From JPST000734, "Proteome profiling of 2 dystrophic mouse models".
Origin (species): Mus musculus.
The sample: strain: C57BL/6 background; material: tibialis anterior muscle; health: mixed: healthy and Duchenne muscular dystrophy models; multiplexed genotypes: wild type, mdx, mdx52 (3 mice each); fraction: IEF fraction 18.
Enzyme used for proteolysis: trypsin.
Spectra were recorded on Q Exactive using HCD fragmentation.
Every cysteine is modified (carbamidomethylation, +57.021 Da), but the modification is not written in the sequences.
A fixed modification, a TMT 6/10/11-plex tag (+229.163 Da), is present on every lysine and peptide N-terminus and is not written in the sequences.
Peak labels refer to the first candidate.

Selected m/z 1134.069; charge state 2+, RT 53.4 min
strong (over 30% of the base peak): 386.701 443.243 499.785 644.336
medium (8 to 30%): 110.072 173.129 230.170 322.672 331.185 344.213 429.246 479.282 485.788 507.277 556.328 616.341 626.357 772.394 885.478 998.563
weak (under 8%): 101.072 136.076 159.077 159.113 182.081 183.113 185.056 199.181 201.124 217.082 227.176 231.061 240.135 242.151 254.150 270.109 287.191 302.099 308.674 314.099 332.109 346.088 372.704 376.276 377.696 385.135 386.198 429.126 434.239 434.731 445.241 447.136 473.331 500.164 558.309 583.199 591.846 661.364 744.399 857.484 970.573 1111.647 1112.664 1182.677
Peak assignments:
182.081,y1
287.191,b1
344.213,b2
507.277,b3
644.336,b4
772.394,b5
885.478,b6
998.563,b7
1111.647,b8
1182.677,b9
591.846,b9++
626.357,b10-H2O++
479.282,a3
616.341,a4
744.399,a5
857.484,a6
970.573,a7
302.099,int. DDA
314.099,int. TDD-H2O
332.109,int. TDD
346.088,int. DDD
447.136,int. TDDD
101.072,Q immonium
110.072,H immonium
136.076,Y immonium
230.170,cleaved tag
Leading candidate: GGYHQLIIASVTDDDATVY
Match probability: 90%
Modified residues: only the fixed ones | Chemical formula: C98[13C]4H156N23[15N]O34 | Monoisotopic mass: 2266.1320 Da | Explained intensity: 38% | Cleavages seen: 10 of 18 | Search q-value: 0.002 | Observed mass: 2266.123 Da | Specificity: one end was not made by the enzyme | Order not fixed by the main ion series: S10-V18